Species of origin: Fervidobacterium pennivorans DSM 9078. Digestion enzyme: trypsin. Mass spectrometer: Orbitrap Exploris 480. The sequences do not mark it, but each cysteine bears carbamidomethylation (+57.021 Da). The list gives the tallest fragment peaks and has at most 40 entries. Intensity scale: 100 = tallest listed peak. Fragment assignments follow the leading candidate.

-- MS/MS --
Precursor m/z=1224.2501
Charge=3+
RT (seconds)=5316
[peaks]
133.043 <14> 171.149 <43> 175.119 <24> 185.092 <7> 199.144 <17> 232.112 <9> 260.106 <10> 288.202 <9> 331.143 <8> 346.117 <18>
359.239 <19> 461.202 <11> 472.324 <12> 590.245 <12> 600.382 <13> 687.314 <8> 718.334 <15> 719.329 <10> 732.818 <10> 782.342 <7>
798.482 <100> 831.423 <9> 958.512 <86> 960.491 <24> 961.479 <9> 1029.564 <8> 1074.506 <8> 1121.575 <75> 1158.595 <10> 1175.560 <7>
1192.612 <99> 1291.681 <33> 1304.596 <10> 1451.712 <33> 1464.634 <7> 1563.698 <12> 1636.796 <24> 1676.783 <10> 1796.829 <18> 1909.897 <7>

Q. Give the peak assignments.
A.
| m/z | ion |
|---|---|
| 175.119 | y1 +R |
| 288.202 | y2 +I |
| 359.239 | y3 +A |
| 472.324 | y4 +L |
| 600.382 | y6 +GA |
| 798.482 | y8 +PT |
| 958.512 | y9 +C |
| 1121.575 | y10 +Y |
| 1192.612 | y11 +A |
| 1291.681 | y12 +V |
| 1451.712 | y13 +C |
| 1636.796 | y15 +GQ |
| 1796.829 | y16 +C |
| 1909.897 | y17 +L |
| 199.144 | b2 +VV |
| 1029.564 | b9 |
| 1158.595 | b10 +E |
| 171.149 | a2 |
| 185.092 | internal-PS |
| 232.112 | internal-CV-28 |
| 260.106 | internal-CV |
| 331.143 | internal-LCG |
| 346.117 | internal-CGQ |
| 461.202 | internal-PSFE |
| 590.245 | internal-PSFEE |
| 718.334 | internal-PSFEEK |
| 133.043 | imm. C(cam) |

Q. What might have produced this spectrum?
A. VVPSFEEKLENTECVLCGQCVAYCPTGALAIR 99%

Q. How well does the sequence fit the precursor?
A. Against the calculated m/z of 1224.2506, the error is -0.4 ppm.

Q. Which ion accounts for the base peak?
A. The annotation at m/z 798.482 is y8, which stands for the last 8 residues (PTGALAIR), charge 1+.

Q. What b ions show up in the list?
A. b2, b9 and b10.